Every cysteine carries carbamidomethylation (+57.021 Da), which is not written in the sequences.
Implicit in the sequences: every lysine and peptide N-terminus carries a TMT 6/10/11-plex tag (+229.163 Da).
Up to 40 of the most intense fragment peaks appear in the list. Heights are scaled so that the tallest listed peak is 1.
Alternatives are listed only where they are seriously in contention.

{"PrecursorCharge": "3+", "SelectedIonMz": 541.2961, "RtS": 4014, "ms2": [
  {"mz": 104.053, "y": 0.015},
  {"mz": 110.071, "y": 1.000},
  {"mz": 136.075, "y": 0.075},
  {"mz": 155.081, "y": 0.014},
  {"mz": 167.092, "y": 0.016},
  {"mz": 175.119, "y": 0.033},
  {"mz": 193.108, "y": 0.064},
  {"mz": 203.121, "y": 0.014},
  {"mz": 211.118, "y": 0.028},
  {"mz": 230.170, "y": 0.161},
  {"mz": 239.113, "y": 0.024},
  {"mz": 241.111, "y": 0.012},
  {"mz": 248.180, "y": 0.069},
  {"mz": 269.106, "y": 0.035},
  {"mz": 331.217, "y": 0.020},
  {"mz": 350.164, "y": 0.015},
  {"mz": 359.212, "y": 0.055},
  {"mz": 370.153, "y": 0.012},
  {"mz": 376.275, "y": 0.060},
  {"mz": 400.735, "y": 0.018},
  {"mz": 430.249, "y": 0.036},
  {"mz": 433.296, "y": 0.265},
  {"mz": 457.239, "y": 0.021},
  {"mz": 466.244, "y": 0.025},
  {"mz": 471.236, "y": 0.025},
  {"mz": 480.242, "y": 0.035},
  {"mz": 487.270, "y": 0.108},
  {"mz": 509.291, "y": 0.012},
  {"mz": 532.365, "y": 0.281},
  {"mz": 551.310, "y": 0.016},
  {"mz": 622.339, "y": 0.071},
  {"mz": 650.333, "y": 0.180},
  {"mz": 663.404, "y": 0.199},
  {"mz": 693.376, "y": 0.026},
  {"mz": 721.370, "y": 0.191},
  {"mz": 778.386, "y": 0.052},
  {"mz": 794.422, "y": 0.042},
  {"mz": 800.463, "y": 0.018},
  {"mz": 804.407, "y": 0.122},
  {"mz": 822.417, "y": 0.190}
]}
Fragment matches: 376.275 is y1, 433.296 is y2, 532.365 is y3, 663.404 is y4, 800.463 is y5, 400.735 is y5++, 359.212 is b1, 430.249 is b2, 487.270 is b3, 650.333 is b4, 721.370 is b5, 822.417 is b6, 480.242 is b7++, 804.407 is b6-H2O, 471.236 is b7-H2O++, 331.217 is a1, 622.339 is a4, 693.376 is a5, 794.422 is a6, 211.118 is internal TH-CO, 239.113 is internal TH, 241.111 is internal HM-CO, 269.106 is internal HM, 370.153 is internal THM, 104.053 is immonium M, 110.071 is immonium H, 136.075 is immonium Y, 230.170 is tag ion
Leading candidate: EAGYATHMVGK
Estimated confidence: 0.99
Other possibilities: n/a
Formula: C66[13C]8H118N16[15N]2O20S
Mass error: -2.1 ppm
Share of listed intensity explained: 90%
Backbone bonds with an ion: 10 of 10
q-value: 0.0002
Species: Mus musculus
Observed mass: 1620.866 Da
Residues the ladder does not order: none

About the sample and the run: Source organism: Mus musculus. Sample details: material: primary lung fibroblasts; tmt channels: control, hypoosmotic, hyperosmotic, low temperature, high temperature (duplicates) mixed in one run. Digested with trypsin. Instrument = Q Exactive; fragmentation = HCD.